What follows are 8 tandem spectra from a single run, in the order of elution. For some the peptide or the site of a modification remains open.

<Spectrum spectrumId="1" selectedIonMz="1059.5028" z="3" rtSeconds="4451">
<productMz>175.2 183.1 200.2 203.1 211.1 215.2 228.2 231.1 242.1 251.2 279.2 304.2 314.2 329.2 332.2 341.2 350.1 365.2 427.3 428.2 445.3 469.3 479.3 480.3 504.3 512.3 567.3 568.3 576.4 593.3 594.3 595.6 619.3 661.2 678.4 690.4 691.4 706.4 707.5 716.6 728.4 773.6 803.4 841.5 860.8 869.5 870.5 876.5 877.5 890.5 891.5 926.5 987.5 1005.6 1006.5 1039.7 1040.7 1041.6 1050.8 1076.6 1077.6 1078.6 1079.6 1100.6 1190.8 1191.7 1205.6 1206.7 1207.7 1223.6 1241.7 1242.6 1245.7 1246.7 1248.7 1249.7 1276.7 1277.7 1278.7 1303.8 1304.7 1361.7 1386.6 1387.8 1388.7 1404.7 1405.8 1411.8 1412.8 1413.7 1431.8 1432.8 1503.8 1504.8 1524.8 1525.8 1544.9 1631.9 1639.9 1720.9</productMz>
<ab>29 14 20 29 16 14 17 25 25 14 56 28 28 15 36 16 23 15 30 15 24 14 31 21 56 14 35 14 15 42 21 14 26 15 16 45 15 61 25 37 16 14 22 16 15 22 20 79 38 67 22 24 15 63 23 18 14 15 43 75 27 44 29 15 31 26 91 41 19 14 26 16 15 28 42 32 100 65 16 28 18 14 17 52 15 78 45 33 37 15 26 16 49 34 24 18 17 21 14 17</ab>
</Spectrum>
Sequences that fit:
  MVTLMQEKNDLQ[Deamidated]LQVQAEADSLADAEER [0.25]
  MVTLMQEKNDLQLQ[Deamidated]VQAEADSLADAEER [0.20]
  MVTLMQEKNDLQLQVQAEADSLADAEER with an M+1 precursor [0.20]
  MVTLMQEKNDLQLQVQ[Deamidated]AEADSLADAEER [0.15]
What each peak is (top candidate): [(175.2, "y1"), (203.1, "a2"), (231.1, "b2"), (304.2, "y2"), (314.2, "b3-H2O"), (332.2, "b3"), (427.3, "b4-H2O"), (445.3, "b4"), (504.3, "y4"), (576.4, "b5"), (619.3, "y5"), (690.4, "y6"), (691.4, "y6 13C"), (773.6, "b13 2+"), (803.4, "y7"), (890.5, "y8"), (891.5, "y8 13C"), (987.5, "y9-H2O"), (1005.6, "y9"), (1006.5, "y9 13C"), (1076.6, "y10"), (1077.6, "y10 13C"), (1190.8, "b10"), (1191.7, "b10 13C"), (1205.6, "y11"), (1206.7, "y11 13C"), (1276.7, "y12"), (1277.7, "y12 13C"), (1303.8, "b11"), (1304.7, "b11 13C"), (1386.6, "y13-H2O"), (1404.7, "y13"), (1405.8, "y13 13C"), (1503.8, "y14"), (1504.8, "y14 13C"), (1631.9, "y15")]

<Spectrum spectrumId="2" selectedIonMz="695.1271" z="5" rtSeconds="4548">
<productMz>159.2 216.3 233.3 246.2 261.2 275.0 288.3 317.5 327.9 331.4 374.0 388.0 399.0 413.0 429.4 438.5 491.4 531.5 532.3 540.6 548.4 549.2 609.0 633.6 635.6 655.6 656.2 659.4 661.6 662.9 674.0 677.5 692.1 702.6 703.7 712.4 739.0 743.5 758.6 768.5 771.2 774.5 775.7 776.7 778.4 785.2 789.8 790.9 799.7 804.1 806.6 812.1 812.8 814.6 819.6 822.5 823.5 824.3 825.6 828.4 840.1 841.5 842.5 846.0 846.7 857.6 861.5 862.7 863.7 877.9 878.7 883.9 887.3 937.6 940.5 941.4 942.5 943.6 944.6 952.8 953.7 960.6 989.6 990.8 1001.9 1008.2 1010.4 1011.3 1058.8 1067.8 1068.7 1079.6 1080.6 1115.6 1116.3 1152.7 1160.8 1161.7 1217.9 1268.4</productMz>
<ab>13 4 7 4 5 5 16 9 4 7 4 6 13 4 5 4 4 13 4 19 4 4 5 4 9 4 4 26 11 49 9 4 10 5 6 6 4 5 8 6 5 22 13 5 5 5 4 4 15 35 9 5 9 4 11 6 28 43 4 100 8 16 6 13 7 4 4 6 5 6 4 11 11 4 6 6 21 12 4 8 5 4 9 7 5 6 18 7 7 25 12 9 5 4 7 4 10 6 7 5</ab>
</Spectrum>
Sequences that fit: not identified

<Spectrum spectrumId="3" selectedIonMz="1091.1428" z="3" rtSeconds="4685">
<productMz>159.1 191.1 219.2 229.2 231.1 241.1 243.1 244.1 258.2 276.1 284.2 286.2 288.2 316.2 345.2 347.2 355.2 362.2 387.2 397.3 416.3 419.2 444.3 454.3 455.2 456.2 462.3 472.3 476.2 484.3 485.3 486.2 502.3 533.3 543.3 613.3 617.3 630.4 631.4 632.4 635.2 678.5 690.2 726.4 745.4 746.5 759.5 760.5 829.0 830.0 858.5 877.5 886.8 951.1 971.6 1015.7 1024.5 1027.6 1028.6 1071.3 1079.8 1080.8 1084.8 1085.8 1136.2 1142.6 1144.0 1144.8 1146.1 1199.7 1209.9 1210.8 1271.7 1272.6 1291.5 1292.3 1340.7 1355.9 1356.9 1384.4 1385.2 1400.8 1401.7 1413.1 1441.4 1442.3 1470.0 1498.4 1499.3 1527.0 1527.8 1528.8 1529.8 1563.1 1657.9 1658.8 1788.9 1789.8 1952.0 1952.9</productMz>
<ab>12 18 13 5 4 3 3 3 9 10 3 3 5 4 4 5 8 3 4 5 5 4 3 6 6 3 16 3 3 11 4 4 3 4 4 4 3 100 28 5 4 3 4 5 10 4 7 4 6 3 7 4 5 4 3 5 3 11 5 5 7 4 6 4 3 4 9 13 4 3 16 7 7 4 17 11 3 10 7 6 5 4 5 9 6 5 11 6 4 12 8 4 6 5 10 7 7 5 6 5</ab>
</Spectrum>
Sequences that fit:
  FAGGGGGGEYMEQ[Deamidated]EEDWDRDLLLDPAWEK [0.75]
What each peak is: [(159.1, "immonium W"), (191.1, "a2"), (219.2, "b2"), (258.2, "b3-H2O or y2-H2O"), (276.1, "y2 or b3"), (362.2, "a5"), (419.2, "a6"), (444.3, "y3-H2O"), (462.3, "y3"), (476.2, "a7"), (533.3, "y4"), (543.3, "b8-H2O"), (613.3, "y5-NH3"), (630.4, "y5"), (631.4, "y5 13C"), (678.5, "y11 2+"), (690.2, "b9"), (745.4, "y6"), (746.5, "y6 13C"), (829.0, "y13 2+"), (858.5, "y7"), (951.1, "y15 2+"), (971.6, "y8"), (1015.7, "y16 2+"), (1144.8, "y18 2+"), (1199.7, "y10"), (1209.9, "y19 2+"), (1291.5, "y20 2+"), (1355.9, "y11 or y21 2+"), (1413.1, "y23 2+"), (1470.0, "y25 2+"), (1527.0, "y27 2+")]

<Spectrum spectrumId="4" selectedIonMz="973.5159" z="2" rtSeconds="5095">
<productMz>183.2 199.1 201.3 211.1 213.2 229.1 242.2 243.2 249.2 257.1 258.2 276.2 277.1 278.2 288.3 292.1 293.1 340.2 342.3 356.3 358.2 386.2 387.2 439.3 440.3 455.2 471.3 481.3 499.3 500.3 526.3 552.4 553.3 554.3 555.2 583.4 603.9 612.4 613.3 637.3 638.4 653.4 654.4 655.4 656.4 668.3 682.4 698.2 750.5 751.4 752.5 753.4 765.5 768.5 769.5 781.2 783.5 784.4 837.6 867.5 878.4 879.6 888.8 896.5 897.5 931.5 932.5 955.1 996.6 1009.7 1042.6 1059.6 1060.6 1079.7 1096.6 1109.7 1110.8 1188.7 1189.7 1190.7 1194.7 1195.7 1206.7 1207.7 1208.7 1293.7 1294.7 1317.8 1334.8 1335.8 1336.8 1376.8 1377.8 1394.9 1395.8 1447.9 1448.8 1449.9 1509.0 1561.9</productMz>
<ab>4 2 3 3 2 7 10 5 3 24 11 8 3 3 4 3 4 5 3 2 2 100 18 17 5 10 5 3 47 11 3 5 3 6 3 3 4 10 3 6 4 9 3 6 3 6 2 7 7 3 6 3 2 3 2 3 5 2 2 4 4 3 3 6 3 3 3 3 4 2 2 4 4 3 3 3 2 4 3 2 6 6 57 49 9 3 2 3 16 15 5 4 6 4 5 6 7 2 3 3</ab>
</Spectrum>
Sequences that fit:
  [Formyl]-EVELLKPIEDVTIYEK [0.90]
Error: -6.3 ppm | Residues the ladder does not order: E1-V2, E15-K16
What each peak is: [(229.1, "a2"), (257.1, "b2"), (276.2, "y2"), (358.2, "a3"), (386.2, "b3"), (387.2, "b3 13C"), (439.3, "y3"), (440.3, "y3 13C"), (471.3, "a4"), (481.3, "b4-H2O"), (499.3, "b4"), (500.3, "b4 13C"), (552.4, "y4"), (603.9, "y10 2+"), (612.4, "b5"), (613.3, "b5 13C"), (653.4, "y5"), (654.4, "y5 13C"), (752.5, "y6"), (753.4, "y6 13C"), (837.6, "b7"), (867.5, "y7"), (996.6, "y8"), (1079.7, "b9"), (1109.7, "y9"), (1188.7, "y10-H2O"), (1194.7, "b10"), (1195.7, "b10 13C"), (1206.7, "y10"), (1207.7, "y10 13C"), (1293.7, "b11"), (1294.7, "b11 13C"), (1317.8, "y11-NH3"), (1334.8, "y11"), (1335.8, "y11 13C"), (1376.8, "b12-H2O"), (1377.8, "b12-NH3"), (1394.9, "b12"), (1395.8, "b12 13C"), (1447.9, "y12"), (1448.8, "y12 13C")]

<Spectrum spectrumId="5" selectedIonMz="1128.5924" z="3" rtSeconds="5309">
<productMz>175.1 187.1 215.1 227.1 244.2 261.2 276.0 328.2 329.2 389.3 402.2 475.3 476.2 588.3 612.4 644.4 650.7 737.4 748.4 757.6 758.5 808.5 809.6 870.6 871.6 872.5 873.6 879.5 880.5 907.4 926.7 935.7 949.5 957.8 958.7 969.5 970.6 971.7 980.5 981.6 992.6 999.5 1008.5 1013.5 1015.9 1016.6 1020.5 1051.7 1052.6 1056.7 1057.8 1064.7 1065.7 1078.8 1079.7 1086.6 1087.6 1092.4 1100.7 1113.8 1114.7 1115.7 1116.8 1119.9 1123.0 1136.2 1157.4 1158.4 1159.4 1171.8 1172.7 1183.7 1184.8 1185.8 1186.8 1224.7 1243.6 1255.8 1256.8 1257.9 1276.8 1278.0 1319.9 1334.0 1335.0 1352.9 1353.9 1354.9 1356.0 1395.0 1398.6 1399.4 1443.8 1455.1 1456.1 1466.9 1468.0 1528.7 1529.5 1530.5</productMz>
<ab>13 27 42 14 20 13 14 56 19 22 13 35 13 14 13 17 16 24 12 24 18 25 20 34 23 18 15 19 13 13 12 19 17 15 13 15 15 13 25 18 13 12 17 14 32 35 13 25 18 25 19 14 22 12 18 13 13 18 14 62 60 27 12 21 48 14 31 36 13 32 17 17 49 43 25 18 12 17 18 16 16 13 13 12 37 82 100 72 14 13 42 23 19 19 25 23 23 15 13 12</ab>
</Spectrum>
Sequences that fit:
  DVLFLKDCVGPEVEKACANPAAGSVILLENLR [0.99]
Error: -2.2 ppm | Residues the ladder does not order: D1-V2, D7-A18, L28-E29, N30-L31
What each peak is: [(175.1, "y1"), (187.1, "a2"), (215.1, "b2"), (328.2, "b3"), (402.2, "y3"), (475.3, "b4"), (476.2, "b4 13C"), (588.3, "b5"), (644.4, "y5"), (757.6, "y6"), (870.6, "y7"), (871.6, "y7 13C"), (969.5, "y8"), (1016.6, "b19 2+"), (1056.7, "y9"), (1057.8, "y9 13C"), (1100.7, "b21 2+"), (1113.8, "y10"), (1123.0, "prec-H2O 3+"), (1136.2, "b22 2+"), (1184.8, "y11"), (1185.8, "y11 13C"), (1255.8, "y12"), (1335.0, "y26 2+"), (1352.9, "y13"), (1398.6, "y27 2+"), (1466.9, "y14"), (1468.0, "y14 13C")]

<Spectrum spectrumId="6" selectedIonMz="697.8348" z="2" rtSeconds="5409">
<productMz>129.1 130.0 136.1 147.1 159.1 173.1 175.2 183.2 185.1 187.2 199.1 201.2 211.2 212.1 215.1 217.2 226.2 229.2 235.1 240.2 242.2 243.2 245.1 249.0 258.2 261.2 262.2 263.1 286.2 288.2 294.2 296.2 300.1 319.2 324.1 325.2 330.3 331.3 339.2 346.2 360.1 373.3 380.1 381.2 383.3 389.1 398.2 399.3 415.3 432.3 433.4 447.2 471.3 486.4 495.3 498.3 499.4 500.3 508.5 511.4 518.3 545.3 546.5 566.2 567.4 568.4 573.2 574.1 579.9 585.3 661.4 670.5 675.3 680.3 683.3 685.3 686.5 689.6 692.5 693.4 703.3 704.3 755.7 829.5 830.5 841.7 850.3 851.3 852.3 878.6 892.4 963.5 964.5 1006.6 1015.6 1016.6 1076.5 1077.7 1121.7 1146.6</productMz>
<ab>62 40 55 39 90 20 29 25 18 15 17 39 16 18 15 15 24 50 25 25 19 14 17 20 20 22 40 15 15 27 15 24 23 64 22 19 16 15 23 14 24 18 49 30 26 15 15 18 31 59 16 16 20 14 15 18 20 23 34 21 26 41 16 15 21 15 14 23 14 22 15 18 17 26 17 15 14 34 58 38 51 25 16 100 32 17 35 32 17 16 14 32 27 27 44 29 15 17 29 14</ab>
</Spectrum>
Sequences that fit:
  [Formyl]-YGMWHFLLGDK [0.90]
Error: +4.4 ppm | Residues the ladder does not order: Y1-G2
What each peak is: [(129.1, "y1-H2O"), (136.1, "immonium Y"), (147.1, "y1"), (159.1, "immonium W"), (245.1, "y2-NH3"), (249.0, "b2"), (262.2, "y2"), (319.2, "y3"), (380.1, "b3"), (415.3, "y7 2+ or y4-NH3"), (432.3, "y4"), (433.4, "y4 13C"), (508.5, "y8 2+"), (545.3, "y5"), (546.5, "y5 13C"), (566.2, "b4"), (685.3, "b5-H2O"), (692.5, "y6"), (703.3, "b5"), (704.3, "b5 13C"), (829.5, "y7"), (830.5, "y7 13C"), (850.3, "b6"), (963.5, "b7"), (1015.6, "y8"), (1016.6, "y8 13C"), (1076.5, "b8"), (1146.6, "y9")]

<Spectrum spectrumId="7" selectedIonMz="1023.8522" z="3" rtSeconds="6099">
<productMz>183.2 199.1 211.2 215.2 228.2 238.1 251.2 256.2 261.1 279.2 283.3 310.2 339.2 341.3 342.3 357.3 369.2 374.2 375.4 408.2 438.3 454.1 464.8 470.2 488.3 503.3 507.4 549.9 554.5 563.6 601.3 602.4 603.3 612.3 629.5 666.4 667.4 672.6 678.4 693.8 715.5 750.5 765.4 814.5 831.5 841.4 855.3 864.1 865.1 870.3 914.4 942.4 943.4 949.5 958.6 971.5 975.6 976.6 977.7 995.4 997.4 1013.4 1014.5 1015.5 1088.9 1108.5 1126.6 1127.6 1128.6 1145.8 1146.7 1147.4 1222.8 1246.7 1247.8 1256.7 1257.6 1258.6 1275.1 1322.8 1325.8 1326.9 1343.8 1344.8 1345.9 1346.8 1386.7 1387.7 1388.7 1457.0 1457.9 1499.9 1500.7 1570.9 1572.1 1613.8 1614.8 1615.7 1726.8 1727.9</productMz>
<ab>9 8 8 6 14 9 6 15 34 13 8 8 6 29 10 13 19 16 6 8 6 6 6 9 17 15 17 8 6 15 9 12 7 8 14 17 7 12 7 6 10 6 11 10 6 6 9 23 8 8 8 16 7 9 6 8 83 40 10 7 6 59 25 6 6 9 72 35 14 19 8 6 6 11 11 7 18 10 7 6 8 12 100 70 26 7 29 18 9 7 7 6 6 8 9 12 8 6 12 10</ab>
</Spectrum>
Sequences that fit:
  [Formyl]-HLEGM[Oxidation]SDQAIMELNLPTGIPIVYELNK [0.50]
What each peak is: [(251.2, "a2"), (261.1, "y2"), (279.2, "b2"), (357.3, "y3-NH3"), (374.2, "y3"), (375.4, "y3 13C"), (408.2, "b3"), (488.3, "y8 2+"), (503.3, "y4"), (507.4, "b9 2+"), (612.3, "b5"), (629.5, "b11 2+"), (666.4, "y5"), (667.4, "y5 13C"), (672.6, "y12 2+"), (693.8, "b12 2+"), (750.5, "b13 2+"), (765.4, "y6"), (864.1, "b15 2+"), (914.4, "a8"), (942.4, "b8"), (943.4, "b8 13C"), (958.6, "y8-NH3"), (975.6, "y8"), (976.6, "y8 13C"), (995.4, "b9-H2O"), (1013.4, "b9"), (1014.5, "b9 13C"), (1108.5, "b10-H2O"), (1126.6, "b10"), (1127.6, "b10 13C"), (1145.8, "y10"), (1146.7, "y10 13C"), (1246.7, "y11"), (1257.6, "b11"), (1258.6, "b11 13C"), (1322.8, "y24-H2O 2+"), (1325.8, "y12-H2O"), (1326.9, "y12-NH3"), (1343.8, "y12"), (1344.8, "y12 13C"), (1386.7, "b12"), (1387.7, "b12 13C"), (1457.0, "y13"), (1457.9, "y13 13C"), (1570.9, "y14"), (1572.1, "y14 13C"), (1613.8, "b14"), (1614.8, "b14 13C"), (1726.8, "b15"), (1727.9, "b15 13C")]

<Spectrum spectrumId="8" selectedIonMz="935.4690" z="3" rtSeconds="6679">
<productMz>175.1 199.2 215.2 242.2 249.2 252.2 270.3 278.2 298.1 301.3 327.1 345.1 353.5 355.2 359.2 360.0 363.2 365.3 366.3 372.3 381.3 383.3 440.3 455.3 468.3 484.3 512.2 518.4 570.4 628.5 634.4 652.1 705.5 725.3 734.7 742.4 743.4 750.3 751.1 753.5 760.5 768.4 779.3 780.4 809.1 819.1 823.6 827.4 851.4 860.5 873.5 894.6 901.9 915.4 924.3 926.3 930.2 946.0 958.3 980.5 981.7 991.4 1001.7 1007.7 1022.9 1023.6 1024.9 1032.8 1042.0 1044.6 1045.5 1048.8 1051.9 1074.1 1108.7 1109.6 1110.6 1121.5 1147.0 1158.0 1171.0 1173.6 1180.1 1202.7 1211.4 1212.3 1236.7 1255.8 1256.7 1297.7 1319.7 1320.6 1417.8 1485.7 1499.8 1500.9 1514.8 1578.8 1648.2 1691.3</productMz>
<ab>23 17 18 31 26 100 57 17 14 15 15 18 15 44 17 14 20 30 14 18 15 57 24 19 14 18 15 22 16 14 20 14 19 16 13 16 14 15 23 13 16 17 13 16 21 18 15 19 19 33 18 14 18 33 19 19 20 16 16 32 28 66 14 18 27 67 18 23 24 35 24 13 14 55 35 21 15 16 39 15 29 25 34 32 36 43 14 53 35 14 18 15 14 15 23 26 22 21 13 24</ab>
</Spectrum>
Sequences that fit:
  [Formyl]-IKIEFTPEQIEEFKEAFM[Oxidation]LFDR [0.85]
Error: +2.6 ppm | Residues the ladder does not order: I1-K2, F5-T6, P7-E11, F13-K14, A16-D21
What each peak is: [(175.1, "y1"), (242.2, "a2"), (252.2, "b2-H2O"), (270.3, "b2"), (355.2, "a3"), (365.3, "b3-H2O"), (383.3, "b3"), (512.2, "b4"), (725.3, "y11 2+"), (742.4, "b6-H2O"), (760.5, "b6"), (827.4, "y6-NH3"), (915.4, "y7"), (946.0, "b15 2+"), (1022.9, "y16 2+"), (1044.6, "y8"), (1045.5, "y8 13C"), (1147.0, "y18 2+"), (1211.4, "y19 2+"), (1319.7, "y10"), (1320.6, "y10 13C"), (1485.7, "b12")]

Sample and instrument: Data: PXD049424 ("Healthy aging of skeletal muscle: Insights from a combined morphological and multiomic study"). Derived from Homo sapiens. Sample conditions: material: skeletal muscle biopsy; clinical group: healthy (no neuromuscular disorder); extract: whole tissue protein lysate, tryptic digest. enzyme=trypsin. These are HCD spectra acquired on Orbitrap Fusion Lumos. MS2 resolution: low (0.5 m/z tolerance).